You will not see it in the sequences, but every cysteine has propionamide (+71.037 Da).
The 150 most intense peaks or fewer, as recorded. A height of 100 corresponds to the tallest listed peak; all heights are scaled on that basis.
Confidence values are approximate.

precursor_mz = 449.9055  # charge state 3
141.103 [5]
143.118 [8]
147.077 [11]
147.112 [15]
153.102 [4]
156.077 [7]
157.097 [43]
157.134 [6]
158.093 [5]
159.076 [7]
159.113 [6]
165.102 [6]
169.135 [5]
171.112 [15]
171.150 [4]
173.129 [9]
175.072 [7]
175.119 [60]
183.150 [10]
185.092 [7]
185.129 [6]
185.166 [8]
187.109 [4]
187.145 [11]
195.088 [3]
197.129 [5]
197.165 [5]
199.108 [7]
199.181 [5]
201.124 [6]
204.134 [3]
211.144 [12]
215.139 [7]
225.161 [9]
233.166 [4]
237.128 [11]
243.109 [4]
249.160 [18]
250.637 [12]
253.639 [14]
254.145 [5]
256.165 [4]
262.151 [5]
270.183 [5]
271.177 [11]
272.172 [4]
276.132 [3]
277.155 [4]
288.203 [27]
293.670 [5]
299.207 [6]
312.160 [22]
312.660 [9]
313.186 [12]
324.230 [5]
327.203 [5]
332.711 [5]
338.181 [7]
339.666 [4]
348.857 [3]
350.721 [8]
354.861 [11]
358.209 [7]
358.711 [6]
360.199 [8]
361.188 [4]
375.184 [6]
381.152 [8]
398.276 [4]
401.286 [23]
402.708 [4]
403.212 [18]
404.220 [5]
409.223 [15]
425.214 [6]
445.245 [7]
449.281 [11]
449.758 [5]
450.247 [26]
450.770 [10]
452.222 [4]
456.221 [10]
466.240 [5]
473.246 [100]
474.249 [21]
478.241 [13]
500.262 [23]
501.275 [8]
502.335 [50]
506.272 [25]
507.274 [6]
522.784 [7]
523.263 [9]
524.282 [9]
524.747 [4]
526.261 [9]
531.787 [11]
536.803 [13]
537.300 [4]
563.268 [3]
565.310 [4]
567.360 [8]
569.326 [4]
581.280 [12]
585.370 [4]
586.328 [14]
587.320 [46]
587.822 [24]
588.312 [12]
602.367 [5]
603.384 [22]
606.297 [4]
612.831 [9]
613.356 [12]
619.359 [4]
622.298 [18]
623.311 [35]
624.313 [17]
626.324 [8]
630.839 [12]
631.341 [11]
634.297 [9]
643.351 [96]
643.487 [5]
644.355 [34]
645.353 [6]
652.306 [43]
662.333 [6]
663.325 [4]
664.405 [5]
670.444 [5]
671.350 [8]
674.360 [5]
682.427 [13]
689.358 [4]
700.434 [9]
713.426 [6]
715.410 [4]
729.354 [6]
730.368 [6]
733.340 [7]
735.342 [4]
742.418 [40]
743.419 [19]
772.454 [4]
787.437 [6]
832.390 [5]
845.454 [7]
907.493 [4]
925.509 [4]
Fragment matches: y1+ 175.119, y2+ 338.181, y3+ 409.223, y4+ 506.272, y4++ 253.639, y5+ 619.359, y7+ 845.454, y8++ 501.275, y9++ 536.803, y10++ 587.320, y11++ 630.839, b2+ 175.072, b7+ 729.354, y1-NH3+ 158.093, a2+ 147.077, y4+ iso1 507.274, y9++ iso1 537.300, y10++ iso1 587.822, y11++ iso1 631.341
Assignment: SSTARPELPAYR (prob. 99%)
Mods: none; Elemental formula: C58H94N18O19; Monoisotopic mass: 1346.6943 Da; Mass error: +0.3 ppm; Intensity explained: 16%; Stretches of unproven order: P6-E7

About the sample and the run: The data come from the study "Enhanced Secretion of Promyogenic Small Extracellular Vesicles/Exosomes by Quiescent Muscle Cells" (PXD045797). The biological material was derived from Mus musculus. The sample: strain: C2C12A2 myoblast subclone; material: small extracellular vesicles (exosomes) from culture supernatant; extract: ultracentrifugation exosome pellet, SDS-PAGE in-gel trypsin digest. Digestion of the proteins employed trypsin. How were the spectra acquired? On Orbitrap Exploris 240, using HCD.